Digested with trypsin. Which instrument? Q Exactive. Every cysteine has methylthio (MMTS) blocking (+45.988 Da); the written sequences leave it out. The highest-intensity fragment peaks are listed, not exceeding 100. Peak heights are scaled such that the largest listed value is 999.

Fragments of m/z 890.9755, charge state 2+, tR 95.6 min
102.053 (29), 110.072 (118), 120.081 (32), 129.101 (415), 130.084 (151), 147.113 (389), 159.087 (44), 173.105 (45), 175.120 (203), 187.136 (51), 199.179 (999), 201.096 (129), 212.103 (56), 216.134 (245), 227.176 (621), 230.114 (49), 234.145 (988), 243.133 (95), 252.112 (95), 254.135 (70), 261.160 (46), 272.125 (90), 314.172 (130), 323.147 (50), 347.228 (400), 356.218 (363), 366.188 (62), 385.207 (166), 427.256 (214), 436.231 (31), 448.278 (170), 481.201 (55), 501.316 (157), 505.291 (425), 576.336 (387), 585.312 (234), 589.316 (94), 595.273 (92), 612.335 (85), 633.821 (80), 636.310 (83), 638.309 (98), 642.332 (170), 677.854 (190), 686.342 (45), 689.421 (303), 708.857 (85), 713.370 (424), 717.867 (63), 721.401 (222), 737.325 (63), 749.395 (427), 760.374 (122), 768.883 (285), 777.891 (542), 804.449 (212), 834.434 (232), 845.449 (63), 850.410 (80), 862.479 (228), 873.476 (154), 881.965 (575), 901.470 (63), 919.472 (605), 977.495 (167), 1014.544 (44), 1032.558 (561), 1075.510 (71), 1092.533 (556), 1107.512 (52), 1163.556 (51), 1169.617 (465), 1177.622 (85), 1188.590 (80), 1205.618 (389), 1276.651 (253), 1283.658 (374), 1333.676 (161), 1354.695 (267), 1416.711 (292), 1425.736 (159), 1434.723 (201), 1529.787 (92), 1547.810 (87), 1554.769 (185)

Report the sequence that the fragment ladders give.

The uncharged mass of the precursor at m/z 890.9755 (2+) is 1779.936 Da.

The y ladder begins at 19.018 (water plus a proton) and is read from the C-terminus:
y1 147.113: +128.095 = K
y2 234.145: +87.032 = S
y3 347.228: +113.083 = L/I
y4 448.278: +101.050 = T
y? 576.336: +128.058 = possibly Q, or A + G (order not shown)
y? 689.421: +113.085 = L/I
y? 804.449: +115.028 = D
y? 919.472: +115.023 = D
y? 1032.558: +113.086 = L/I
y? 1169.617: +137.059 = H
y? 1283.658: +114.041 = N
y? 1354.695: +71.037 = A
y? 1425.736: +71.041 = A
y? 1554.769: +129.033 = E
The gap from the last y ion to the whole peptide (MH+) is 226.17, which corresponds to a gap consistent with L/I + L/I

b ladder, read from the N-terminal end, beginning with a proton (1.007):
b2 227.176: +226.169 = a gap consistent with L/I + L/I
b3 356.218: +129.042 = E
b4 427.256: +71.038 = A
b6 612.335: +185.079 = possibly A + N, or G + Q (order not shown)
b7 749.395: +137.060 = H
b8 862.479: +113.084 = L/I
b10 1092.533: +230.054 = a gap consistent with D + D
b11 1205.618: +113.085 = L/I
b12 1276.651: +71.033 = A
b13 1333.676: +57.025 = G
b14 1434.723: +101.047 = T
b15 1547.810: +113.087 = L/I
From the final b ion to the full peptide (MH+, water subtracted): 215.12 = possibly K + S (order not shown)

The steps fix <gap 226.169>EAANHLDDLAGTLSK, where a mass stands for residues that they leave open. L stands for leucine or isoleucine, which have the same mass.

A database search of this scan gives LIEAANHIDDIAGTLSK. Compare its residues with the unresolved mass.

226.169 = LI (calculated 226.168)
Whole peptide: calculated 1779.937 Da, measured 1779.936.

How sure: confident, 99%
Fragment assignments:
110.072  immonium H
129.101  y(1)-H2O
130.084  y(1)-NH3
147.113  y(1)
199.179  a(2)
212.103  int AGT-H2O
216.134  y(2)-H2O
227.176  b(2)
230.114  int AGT
234.145  y(2)
243.133  int IE
272.125  int EAA
314.172  int IEA
323.147  int ANH
347.228  y(3)
356.218  b(3)
385.207  int IEAA
427.256  b(4)
436.231  int ANHI
448.278  y(4)
481.201  int HIDD
576.336  y(6)
585.312  y(11)++
612.335  b(6)
633.821  y(12)-NH3++
642.332  y(12)++
677.854  y(13)++
689.421  y(7)
708.857  b(14)-H2O++
713.370  y(14)++
717.867  b(14)++
721.401  a(7)
749.395  b(7)
768.883  y(15)-H2O++
777.891  y(15)++
804.449  y(8)
834.434  y(16)++
845.449  b(8)-NH3
862.479  b(8)
881.965  prec-H2O++
901.470  y(9)-H2O
919.472  y(9)
1014.544  y(10)-H2O
1032.558  y(10)
1075.510  b(10)-NH3
1092.533  b(10)
1169.617  y(11)
1177.622  a(11)
1188.590  b(11)-NH3
1205.618  b(11)
1276.651  b(12)
1283.658  y(12)
1333.676  b(13)
1354.695  y(13)
1416.711  b(14)-H2O
1425.736  y(14)
1434.723  b(14)
1529.787  b(15)-H2O
1547.810  b(15)
1554.769  y(15)